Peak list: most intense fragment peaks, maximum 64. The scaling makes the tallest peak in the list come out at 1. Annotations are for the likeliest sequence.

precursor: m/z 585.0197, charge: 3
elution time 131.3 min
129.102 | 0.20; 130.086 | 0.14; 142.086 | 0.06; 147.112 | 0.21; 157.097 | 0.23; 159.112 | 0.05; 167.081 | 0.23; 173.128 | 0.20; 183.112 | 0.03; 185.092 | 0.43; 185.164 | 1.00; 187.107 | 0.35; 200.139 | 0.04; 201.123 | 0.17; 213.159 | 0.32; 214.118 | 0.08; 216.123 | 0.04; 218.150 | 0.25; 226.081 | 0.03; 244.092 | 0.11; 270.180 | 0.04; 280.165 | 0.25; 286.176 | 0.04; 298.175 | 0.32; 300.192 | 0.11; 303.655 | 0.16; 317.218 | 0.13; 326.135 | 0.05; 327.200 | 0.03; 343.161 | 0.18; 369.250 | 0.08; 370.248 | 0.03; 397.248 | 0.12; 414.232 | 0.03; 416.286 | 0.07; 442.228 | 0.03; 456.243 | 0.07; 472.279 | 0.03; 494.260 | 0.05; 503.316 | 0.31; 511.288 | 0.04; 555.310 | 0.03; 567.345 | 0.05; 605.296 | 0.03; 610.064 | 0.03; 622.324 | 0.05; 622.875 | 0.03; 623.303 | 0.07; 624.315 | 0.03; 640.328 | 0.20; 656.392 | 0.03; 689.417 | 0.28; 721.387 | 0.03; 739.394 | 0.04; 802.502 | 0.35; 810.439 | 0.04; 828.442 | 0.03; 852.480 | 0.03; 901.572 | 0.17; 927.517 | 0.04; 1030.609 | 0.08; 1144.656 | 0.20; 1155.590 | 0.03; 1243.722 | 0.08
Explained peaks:
147.112  y1 +K
218.150  y2 +A
317.218  y3 +V
159.112  y3++
416.286  y4 +V
503.316  y5 +S
689.417  y6 +K[Carboxymethyl]
802.502  y7 +L
901.572  y8 +V
1030.609  y9 +E
1144.656  y10 +N
1243.722  y11 +V
213.159  b2 +VL
397.248  b4 +PS
852.480  b8
129.102  y1-H2O
130.086  y1-NH3
200.139  y2-H2O
201.123  y2-NH3
300.192  y3-NH3
185.164  a2
369.250  a4
157.097  int(PS-CO)
167.081  int(PS-H2O)
185.092  int(PS)
187.107  int(SV)
214.118  int(VN)
226.081  int(NE-H2O)
244.092  int(NE)
270.180  int(VVA)
280.165  int(LPS-H2O)
286.176  int(SVV)
298.175  int(LPS)
327.200  int(IVN)
343.161  int(VNE)
414.232  int(SIVN)
442.228  int(VNEV)
456.243  int(IVNE)
472.279  int(K[Carboxymethyl]SVV)
511.288  int(PSIVN)
640.328  int(PSIVNE)
Assignment: VLPSIVNEVLK[Carboxymethyl]SVVAK (prob. 0.75)
Neutral mass: 1752.037 Da

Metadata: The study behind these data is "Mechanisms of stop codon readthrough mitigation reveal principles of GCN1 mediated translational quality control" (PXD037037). Species in the dataset: Caenorhabditis elegans and Homo sapiens. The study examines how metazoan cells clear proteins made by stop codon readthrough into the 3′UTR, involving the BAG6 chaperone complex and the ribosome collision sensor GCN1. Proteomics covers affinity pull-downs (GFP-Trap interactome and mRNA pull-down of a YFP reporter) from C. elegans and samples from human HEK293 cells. Digestion protease: trypsin. Peptides were fragmented with HCD and the spectra were recorded on Q Exactive HF.